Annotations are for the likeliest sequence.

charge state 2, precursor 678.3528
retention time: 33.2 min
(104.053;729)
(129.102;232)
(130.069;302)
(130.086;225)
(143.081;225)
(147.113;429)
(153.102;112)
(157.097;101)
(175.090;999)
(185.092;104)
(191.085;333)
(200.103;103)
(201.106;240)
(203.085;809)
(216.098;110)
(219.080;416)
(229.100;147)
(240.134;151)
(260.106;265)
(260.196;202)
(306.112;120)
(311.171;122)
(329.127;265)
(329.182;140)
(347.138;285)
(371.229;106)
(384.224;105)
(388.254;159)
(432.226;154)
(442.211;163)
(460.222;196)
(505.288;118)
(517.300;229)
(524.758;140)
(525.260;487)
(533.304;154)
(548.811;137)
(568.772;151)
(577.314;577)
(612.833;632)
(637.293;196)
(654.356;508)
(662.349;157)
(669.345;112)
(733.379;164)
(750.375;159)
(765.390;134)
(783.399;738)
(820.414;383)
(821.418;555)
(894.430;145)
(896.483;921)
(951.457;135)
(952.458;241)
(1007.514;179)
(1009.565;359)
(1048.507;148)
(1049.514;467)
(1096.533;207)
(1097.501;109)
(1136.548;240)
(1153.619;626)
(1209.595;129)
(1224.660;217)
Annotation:
a2 175.090
y7 896.483
b2 203.085
y6 783.399
imm(M) 104.053
y11++ 612.833
y10 1153.619
y10++ 577.314
y5 654.356
y1 147.113
y8 1009.565
b4 347.138
b3 260.106
b4-H2O 329.127
y1-H2O 129.102
y4 517.300
y1-NH3 130.086
y11 1224.660
y2 260.196
b5 460.222
b5-H2O 442.211
y3 388.254
a5 432.226
internal-AGSL 329.182
y6-H2O 765.390
b11 1209.595
y8++ 505.288
prec-H2O++ 669.345
internal-AGS 216.098
y3-NH3 371.229
Likeliest peptide: MAGSLIEHEQIK (99%)
Modified residues: none
Share of listed intensity explained: 60%
From protein: Large ribosomal subunit protein bL17 (rplQ, A1B053)
Protein positions: 24-35
Species: Paracoccus denitrificans
Specificity: one end was not made by the enzyme

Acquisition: The sample under study is from Paracoccus denitrificans SD1. The sample: material: cells. Proteolytic enzyme: trypsin. Spectra from Orbitrap Exploris 480, fragmentation method HCD.